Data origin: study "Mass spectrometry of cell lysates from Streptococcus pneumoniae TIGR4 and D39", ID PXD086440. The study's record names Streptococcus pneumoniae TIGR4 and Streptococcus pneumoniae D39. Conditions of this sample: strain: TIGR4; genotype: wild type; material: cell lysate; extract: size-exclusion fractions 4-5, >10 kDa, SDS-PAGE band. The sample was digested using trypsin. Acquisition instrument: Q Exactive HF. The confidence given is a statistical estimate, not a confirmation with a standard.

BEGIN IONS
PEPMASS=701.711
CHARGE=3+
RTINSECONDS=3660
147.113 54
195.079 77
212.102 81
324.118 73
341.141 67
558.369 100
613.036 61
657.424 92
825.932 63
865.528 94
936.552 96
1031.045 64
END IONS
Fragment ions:
- 147.113: y1
- 195.079: b2-NH3
- 212.102: b2
- 324.118: b3-NH3
- 341.141: b3
- 558.369: y6
- 657.424: y7
- 865.528: y9
- 936.552: y10
Top candidate: NPELENKDQVAHAVGIGAIK, probability 90%
Modifications: none
Molecular formula: C91H151N27O30
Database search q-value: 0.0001
Organism: Streptococcus pneumoniae
Measured neutral mass: 2102.111 Da
Residues whose order the peaks leave open: N1-P2, L4-V10, H12-A13, G15-I19